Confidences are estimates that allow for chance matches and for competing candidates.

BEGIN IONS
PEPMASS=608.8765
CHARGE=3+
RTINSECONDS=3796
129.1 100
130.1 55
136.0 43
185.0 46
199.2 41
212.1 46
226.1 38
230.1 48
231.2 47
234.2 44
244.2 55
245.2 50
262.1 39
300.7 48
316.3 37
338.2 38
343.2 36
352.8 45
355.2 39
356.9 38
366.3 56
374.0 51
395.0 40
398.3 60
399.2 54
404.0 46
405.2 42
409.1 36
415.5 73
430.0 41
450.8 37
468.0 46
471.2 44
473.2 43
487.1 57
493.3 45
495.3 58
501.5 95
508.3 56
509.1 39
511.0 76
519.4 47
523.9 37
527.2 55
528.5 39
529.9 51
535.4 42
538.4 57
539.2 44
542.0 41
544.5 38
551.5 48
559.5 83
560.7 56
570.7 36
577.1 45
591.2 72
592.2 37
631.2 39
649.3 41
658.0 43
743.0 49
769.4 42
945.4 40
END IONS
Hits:
1. DKGS(ph)DDDDDDEEFDK | 99%
Mods: phosphorylation on S4
Formula: C68H98N17O40P
Calculated monoisotopic mass: 1823.5895 Da
Cleavages seen: 4 of 14
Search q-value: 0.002
Source protein: Ribosome quality control complex subunit 1 (RQC1, Q05468)
Species: Saccharomyces cerevisiae
Neutral mass: 1823.608 Da
Assigned peaks:
y4	538.4
b2	244.2
y2	262.1
y3	409.1

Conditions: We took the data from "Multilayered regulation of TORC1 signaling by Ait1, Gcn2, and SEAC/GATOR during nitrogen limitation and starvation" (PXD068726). The biological material was derived from Saccharomyces cerevisiae. The study examines how the TORC1 regulators Ait1, Gcn2 and SEAC/GATOR tune TORC1 signalling in budding yeast as cells shift from glutamine to proline medium and then to complete nitrogen starvation. Phosphoproteomics, with total protein measured from the enrichment flow-through, is compared across mutant strains and nitrogen conditions. Cleaved with trypsin. Instrument = Orbitrap Fusion Lumos. The fragment scans are low resolution (about ±0.5 m/z).